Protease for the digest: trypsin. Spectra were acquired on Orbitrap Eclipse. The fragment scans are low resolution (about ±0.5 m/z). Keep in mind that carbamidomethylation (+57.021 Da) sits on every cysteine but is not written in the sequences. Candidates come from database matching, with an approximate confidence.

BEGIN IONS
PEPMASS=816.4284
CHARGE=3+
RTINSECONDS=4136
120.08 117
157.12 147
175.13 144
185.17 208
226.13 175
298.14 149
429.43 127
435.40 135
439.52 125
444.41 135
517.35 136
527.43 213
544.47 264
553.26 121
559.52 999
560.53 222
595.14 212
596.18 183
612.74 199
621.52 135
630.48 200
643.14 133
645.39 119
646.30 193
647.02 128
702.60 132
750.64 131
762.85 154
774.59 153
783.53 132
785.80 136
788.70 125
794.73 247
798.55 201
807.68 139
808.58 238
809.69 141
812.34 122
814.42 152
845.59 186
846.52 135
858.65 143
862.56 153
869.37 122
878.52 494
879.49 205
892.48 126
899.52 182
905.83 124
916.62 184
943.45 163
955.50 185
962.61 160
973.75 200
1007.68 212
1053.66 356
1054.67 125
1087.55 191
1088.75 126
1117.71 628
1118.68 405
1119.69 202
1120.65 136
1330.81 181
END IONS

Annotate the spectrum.
175.13 (y1), 517.35 (y4), 630.48 (y5), 892.48 (y7), 1117.71 (y9), 559.52 (y9 2+), 595.14 (y10 2+), 185.17 (b2), 435.40 (b4), 774.59 (b7), 845.59 (b8), 916.62 (b9), 973.75 (b10), 1087.55 (b11), 544.47 (b11 2+), 1330.81 (b14), 621.52 (b13-H2O 2+), 157.12 (a2 or y1-H2O), 645.39 (y11 2+ or b6), 1088.75 (b11 iso1), 1118.68 (y9 iso1)

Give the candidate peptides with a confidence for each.
ALLHPLEAAGNATAPQM[Oxidation]DLLQTR
Posterior probability: 0.99
Not ruled out: none close

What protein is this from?
Uncharacterized protein (TGME49_223270, S8GEL4), residues 1101 to 1123.

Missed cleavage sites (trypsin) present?
None present.